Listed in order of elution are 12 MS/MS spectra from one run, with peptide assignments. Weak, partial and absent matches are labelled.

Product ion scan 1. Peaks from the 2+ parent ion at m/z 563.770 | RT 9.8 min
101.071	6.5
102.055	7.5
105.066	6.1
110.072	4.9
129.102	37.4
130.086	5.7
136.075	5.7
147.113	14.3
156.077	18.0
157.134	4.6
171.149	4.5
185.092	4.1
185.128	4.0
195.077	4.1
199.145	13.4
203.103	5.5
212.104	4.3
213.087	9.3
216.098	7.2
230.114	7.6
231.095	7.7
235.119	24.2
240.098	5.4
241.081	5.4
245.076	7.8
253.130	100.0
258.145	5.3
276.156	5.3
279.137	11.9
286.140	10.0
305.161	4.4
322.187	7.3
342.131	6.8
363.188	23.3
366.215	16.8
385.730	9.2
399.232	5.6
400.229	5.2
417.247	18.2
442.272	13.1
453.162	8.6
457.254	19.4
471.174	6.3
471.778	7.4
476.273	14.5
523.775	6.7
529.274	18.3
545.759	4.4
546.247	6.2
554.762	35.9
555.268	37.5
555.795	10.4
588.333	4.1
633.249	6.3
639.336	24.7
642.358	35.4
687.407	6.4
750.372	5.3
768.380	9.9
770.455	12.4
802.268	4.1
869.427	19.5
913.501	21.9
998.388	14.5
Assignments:
147.113,y1
276.156,y2
363.188,y3
476.273,y4
639.336,y5
768.380,y6
869.427,y7
129.102,y1-H2O
130.086,y1-NH3
258.145,y2-H2O
750.372,y6-H2O
240.098,b2-H2O
241.081,b2-NH3
342.131,b3-NH3
471.174,b4-NH3
633.249,b5-H2O
101.071,a1
230.114,a2
554.762,precursor-H2O(2+)
102.055,imm(E)
136.075,imm(Y)
555.268,precursor-H2O(2+) M+1
Candidate: QETEYLSEK
Conf.: 0.99
Backbone bonds with an ion: 7 of 8

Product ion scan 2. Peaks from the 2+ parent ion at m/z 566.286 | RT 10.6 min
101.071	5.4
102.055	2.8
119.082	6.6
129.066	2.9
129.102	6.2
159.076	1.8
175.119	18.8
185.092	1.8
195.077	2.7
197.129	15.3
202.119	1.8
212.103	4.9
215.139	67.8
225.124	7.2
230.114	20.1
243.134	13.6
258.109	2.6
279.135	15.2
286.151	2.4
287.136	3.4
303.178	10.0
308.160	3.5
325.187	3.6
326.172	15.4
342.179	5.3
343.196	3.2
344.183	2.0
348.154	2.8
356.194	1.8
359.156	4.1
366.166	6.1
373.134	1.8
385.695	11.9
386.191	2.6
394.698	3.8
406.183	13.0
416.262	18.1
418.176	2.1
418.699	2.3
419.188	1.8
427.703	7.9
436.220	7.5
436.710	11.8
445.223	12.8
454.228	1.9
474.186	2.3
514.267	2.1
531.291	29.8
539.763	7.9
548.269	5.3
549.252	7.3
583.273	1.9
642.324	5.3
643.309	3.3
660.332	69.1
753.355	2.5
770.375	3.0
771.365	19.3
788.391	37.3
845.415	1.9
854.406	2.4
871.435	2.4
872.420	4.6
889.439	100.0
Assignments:
175.119,y1
303.178,y2
416.262,y3
531.291,y4
660.332,y5
788.391,y6
394.698,y6(2+)
889.439,y7
445.223,y7(2+)
243.134,b2
344.183,b3
286.151,y2-NH3
514.267,y4-NH3
642.324,y5-H2O
643.309,y5-NH3
770.375,y6-H2O
771.365,y6-NH3
385.695,y6-H2O(2+)
871.435,y7-H2O
872.420,y7-NH3
436.220,y7-H2O(2+)
436.710,y7-NH3(2+)
225.124,b2-H2O
326.172,b3-H2O
454.228,b4-H2O
583.273,b5-H2O
102.055,a1
215.139,a2
202.119,int TQ-CO
212.103,int TQ-H2O
230.114,int TQ
258.109,int QE
325.187,int ITQ-H2O
343.196,int ITQ
359.156,int TQE
373.134,int QED
474.186,int TQED
101.071,imm(Q)
Candidate: EITQEDLQR
Conf.: 0.99
Backbone bonds with an ion: 7 of 8

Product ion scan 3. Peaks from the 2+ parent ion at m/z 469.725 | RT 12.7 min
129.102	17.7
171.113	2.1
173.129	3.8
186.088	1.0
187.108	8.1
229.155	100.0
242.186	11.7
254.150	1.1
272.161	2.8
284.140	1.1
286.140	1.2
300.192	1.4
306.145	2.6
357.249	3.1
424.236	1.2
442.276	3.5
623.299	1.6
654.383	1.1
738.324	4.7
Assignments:
623.299,y5
738.324,y6
173.129,a2
Candidate: TVDGYMPR
Conf.: 0.75

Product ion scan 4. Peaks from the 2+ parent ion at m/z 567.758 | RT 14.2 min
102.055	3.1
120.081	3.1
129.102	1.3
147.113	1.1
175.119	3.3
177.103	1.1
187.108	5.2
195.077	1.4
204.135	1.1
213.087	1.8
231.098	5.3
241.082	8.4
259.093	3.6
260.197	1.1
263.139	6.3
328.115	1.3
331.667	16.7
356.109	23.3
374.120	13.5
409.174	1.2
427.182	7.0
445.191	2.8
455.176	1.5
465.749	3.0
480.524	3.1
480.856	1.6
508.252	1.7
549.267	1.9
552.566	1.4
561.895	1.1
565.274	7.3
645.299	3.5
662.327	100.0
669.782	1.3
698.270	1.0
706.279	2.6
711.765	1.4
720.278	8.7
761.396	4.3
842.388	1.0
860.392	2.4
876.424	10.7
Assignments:
175.119,y1
508.252,y4
565.274,y5
662.327,y6
331.667,y6(2+)
761.396,y7
876.424,y8
259.093,b2
374.120,b3
645.299,y6-NH3
241.082,b2-H2O
356.109,b3-H2O
455.176,b4-H2O
102.055,a1
231.098,a2
120.081,imm(F)
Candidate: EEDVPGGFER
Conf.: 0.95
Backbone bonds with an ion: 6 of 9

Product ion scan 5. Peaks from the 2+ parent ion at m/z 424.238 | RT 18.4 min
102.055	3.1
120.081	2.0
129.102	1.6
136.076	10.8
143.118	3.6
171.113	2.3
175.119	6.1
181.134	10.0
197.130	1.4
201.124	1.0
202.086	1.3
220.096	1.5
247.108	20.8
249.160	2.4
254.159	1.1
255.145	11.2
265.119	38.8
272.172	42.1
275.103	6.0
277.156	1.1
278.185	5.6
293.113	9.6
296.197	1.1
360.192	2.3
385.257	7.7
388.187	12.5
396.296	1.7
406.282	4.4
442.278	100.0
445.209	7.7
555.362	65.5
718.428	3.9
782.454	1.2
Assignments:
175.119,y1
272.172,y2
385.257,y3
555.362,y5
278.185,y5(2+)
718.428,y6
293.113,b2
255.145,y2-NH3
275.103,b2-H2O
445.209,b4-H2O
102.055,a1
265.119,a2
143.118,int GI-CO
171.113,int GI
136.076,imm(Y)
Candidate: EYGILPR
Conf.: 0.45
Other candidates: EYIGLPR [0.40]

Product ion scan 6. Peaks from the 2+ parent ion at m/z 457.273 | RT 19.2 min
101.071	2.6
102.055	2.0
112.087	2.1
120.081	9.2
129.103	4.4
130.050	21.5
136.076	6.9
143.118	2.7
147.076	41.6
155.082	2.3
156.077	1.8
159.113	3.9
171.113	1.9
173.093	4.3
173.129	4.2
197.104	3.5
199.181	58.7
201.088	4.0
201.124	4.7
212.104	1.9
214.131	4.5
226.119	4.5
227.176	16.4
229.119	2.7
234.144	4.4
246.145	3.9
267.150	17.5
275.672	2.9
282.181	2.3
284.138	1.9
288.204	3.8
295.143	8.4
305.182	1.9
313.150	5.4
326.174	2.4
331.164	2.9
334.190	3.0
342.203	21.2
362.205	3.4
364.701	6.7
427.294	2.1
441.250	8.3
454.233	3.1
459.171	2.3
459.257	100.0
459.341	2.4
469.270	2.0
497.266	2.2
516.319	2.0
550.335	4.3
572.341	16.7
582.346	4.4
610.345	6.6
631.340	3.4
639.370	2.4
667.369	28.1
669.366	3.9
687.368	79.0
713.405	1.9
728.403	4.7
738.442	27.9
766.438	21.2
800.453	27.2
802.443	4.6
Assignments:
234.144,y2
305.182,y3
362.205,y4
459.257,y5
572.341,y6
687.368,y7
800.453,y8
227.176,b2
342.203,b3
129.103,y1-H2O
173.093,y4-NH3(2+)
441.250,y5-H2O
199.181,a2
155.082,int PG
201.124,int LD-CO
226.119,int PGA
229.119,int LD
313.150,int PGAS
326.174,int DIP
Candidate: LLDIPGASK
Conf.: 0.98
Backbone bonds with an ion: 7 of 8

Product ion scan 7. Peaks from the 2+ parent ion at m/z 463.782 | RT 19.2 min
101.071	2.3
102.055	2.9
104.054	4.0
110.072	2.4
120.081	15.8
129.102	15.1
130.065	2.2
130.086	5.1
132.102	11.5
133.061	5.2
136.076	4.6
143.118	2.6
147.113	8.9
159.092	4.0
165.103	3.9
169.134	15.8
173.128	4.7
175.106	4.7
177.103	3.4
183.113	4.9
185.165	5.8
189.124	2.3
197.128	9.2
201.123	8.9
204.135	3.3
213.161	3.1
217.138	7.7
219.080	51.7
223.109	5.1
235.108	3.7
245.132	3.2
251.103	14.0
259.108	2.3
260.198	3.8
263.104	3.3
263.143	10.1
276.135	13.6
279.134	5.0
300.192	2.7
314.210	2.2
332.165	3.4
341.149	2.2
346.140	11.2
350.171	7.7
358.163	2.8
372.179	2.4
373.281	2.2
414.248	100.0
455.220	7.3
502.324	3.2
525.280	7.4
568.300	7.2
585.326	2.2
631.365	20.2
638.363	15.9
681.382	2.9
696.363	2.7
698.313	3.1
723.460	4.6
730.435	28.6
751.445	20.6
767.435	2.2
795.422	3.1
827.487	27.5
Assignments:
147.113,y1
260.198,y2
373.281,y3
502.324,y4
631.365,y5
730.435,y6
827.487,y7
414.248,y7(2+)
197.128,b2
129.102,y1-H2O
130.086,y1-NH3
169.134,a2
358.163,int VEE
372.179,int EEI
568.300,int PVEEI
681.382,int PVEEIL
102.055,imm(E)
Candidate: VPVEEILK
Conf.: 0.99
Backbone bonds with an ion: 7 of 7

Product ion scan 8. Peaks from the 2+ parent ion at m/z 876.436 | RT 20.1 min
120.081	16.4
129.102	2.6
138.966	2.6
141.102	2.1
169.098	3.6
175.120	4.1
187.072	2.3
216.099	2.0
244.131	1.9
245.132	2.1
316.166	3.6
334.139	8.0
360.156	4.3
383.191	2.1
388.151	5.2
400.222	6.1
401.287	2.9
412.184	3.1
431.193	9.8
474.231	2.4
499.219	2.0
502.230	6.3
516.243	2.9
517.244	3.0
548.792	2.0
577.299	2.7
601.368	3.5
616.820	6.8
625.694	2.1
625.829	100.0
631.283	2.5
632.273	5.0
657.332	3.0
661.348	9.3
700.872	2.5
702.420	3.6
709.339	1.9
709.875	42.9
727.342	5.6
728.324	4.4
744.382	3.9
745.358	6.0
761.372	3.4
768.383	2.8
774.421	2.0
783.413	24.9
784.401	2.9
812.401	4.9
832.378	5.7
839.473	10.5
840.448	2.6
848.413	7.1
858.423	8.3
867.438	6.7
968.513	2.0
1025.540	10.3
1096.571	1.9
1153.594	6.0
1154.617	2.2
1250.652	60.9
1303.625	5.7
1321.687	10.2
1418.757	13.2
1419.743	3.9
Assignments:
175.120,y1
401.287,y3
601.368,y5
702.420,y6
839.473,y7
968.513,y8
1025.540,y9
1096.571,y10
548.792,y10(2+)
1153.594,y11
577.299,y11(2+)
1250.652,y12
625.829,y12(2+)
1321.687,y13
661.348,y13(2+)
1418.757,y14
709.875,y14(2+)
783.413,y15(2+)
187.072,b2
334.139,b3
431.193,b4
502.230,b5
727.342,b8
616.820,y12-H2O(2+)
700.872,y14-H2O(2+)
709.339,b8-H2O
867.438,precursor-H2O(2+)
141.102,int PA-CO
169.098,int PA
316.166,int FPA
360.156,int DFP
412.184,int PGAGE
120.081,imm(F)
Candidate: ADFPAPGAGEHTAEILR
Conf.: 0.90
Backbone bonds with an ion: 13 of 16

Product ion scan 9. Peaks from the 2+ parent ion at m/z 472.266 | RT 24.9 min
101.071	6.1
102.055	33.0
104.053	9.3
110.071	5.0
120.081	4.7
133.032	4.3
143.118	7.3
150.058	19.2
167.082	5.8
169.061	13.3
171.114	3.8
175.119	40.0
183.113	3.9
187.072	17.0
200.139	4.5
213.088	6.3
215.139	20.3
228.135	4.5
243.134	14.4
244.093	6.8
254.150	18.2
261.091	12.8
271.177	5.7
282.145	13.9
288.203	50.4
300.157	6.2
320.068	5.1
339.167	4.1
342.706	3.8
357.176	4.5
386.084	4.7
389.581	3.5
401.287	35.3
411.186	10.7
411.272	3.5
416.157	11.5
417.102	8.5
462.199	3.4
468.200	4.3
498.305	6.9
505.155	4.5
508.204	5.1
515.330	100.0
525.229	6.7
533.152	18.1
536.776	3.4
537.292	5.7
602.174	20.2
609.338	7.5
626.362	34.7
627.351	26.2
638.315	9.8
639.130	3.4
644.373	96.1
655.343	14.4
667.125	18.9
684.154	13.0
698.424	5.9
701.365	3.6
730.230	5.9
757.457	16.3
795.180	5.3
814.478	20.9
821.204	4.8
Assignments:
175.119,y1
288.203,y2
401.287,y3
515.330,y4
644.373,y5
757.457,y6
814.478,y7
187.072,b2
300.157,b3
271.177,y2-NH3
498.305,y4-NH3
626.362,y5-H2O
627.351,y5-NH3
169.061,b2-H2O
282.145,b3-H2O
411.186,b4-H2O
525.229,b5-H2O
638.315,b6-H2O
102.055,a1
143.118,int GL-CO
171.114,int GL
200.139,int NI-CO
215.139,int LE-CO
228.135,int NI
243.134,int LE
244.093,int EN
339.167,int LEN-H2O
357.176,int LEN
Candidate: EGLENILR
Conf.: 0.99
Backbone bonds with an ion: 7 of 7

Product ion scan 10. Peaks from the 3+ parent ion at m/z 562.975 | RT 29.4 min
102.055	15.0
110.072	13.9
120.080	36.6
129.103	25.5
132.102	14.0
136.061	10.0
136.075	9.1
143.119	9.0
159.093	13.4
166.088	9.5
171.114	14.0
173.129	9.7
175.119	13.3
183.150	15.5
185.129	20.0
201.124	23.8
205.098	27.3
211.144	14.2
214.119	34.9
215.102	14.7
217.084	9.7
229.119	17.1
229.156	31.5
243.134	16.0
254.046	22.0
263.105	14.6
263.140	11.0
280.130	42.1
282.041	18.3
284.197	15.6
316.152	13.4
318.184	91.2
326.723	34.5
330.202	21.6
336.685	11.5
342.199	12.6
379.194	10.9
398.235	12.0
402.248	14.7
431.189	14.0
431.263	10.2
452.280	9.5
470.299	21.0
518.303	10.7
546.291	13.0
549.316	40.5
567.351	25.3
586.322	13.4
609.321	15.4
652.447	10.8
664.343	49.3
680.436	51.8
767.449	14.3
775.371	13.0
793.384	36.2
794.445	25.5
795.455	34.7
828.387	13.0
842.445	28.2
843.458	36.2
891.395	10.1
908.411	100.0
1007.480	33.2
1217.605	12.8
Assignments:
175.119,y1
402.248,y3
549.316,y4
664.343,y5
793.384,y6
908.411,y7
1007.480,y8
1217.605,y10
609.321,y10(2+)
229.119,b2
470.299,b4
567.351,b5
680.436,b6
775.371,y6-H2O
891.395,y7-NH3
201.124,a2
102.055,imm(E)
120.080,imm(F)
Candidate: VEKLPIVDEDFNLR
Conf.: 0.99
Backbone bonds with an ion: 10 of 13

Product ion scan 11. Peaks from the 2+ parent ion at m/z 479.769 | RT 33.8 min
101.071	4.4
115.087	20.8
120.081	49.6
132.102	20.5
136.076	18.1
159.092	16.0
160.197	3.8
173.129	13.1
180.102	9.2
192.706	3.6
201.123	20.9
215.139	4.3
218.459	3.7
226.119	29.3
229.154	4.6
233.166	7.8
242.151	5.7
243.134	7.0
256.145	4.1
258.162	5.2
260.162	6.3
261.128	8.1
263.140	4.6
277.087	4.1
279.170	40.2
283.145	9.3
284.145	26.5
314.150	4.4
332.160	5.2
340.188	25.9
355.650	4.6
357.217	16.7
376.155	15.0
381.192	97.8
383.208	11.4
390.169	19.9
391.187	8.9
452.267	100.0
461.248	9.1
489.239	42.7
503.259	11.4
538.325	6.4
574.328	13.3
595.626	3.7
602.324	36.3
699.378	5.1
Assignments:
132.102,y1
260.162,y2
357.217,y3
261.128,b2
390.169,b3
489.239,b4
602.324,b5
699.378,b6
242.151,y2-H2O
243.134,y2-NH3
340.188,y3-NH3
538.325,b5-CH4SO
574.328,a5
376.155,int M(ox)EV
101.071,imm(Q)
Candidate: LM(ox)EVLPQL
Conf.: 0.95
Backbone bonds with an ion: 6 of 7

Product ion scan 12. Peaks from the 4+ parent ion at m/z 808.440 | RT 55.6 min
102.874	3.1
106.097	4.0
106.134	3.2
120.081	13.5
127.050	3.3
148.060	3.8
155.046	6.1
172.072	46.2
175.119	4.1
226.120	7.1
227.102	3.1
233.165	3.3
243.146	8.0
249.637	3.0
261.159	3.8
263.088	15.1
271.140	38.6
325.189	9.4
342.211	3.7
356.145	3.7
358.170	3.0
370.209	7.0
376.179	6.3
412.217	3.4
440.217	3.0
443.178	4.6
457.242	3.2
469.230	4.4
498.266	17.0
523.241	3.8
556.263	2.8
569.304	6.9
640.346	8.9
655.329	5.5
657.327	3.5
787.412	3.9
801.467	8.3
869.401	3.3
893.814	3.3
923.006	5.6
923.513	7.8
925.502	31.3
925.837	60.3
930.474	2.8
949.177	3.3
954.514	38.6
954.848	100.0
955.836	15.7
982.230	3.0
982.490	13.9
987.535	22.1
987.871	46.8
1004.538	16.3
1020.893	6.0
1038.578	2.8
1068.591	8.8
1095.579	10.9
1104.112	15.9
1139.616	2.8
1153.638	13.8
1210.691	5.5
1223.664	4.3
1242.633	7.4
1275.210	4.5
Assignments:
175.119,y1
498.266,y4
249.637,y4(2+)
569.304,y5
640.346,y6
787.412,y7
801.467,y14(2+)
923.006,y17(2+)
1004.538,y18(2+)
1068.591,y19(2+)
1104.112,y20(2+)
1153.638,y21(2+)
925.502,y25(3+)
954.514,y26(3+)
987.535,y27(3+)
172.072,b2
271.140,b3
370.209,b4
457.242,b5
1095.579,b11
1223.664,b12
155.046,b2-NH3
440.217,b5-NH3
243.146,a3
342.211,a4
227.102,int PE
233.165,int LF-CO
261.159,int LF
356.145,int PEE
443.178,int SPEE
469.230,int PEEI
120.081,imm(F)
923.513,y17(2+) M+1
925.837,y25(3+) M+1
954.848,y26(3+) M+1
987.871,y27(3+) M+1
Candidate: GNVVSPEEIVAKYGADTARLFILFAAPPER
Conf.: 0.99
Backbone bonds with an ion: 15 of 29

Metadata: Recorded for this sample: organism: Desulfofundulus kuznetsovii; strain: TPOSR; material: cells; genotype: wild type; treatment: electron donor: lactate (control); dose: 20 mM; time: mid-exponential phase; setting: 55 °C. Proteins were proteolysed with trypsin. Instrument: Orbitrap Exploris 480 (fragmentation by HCD).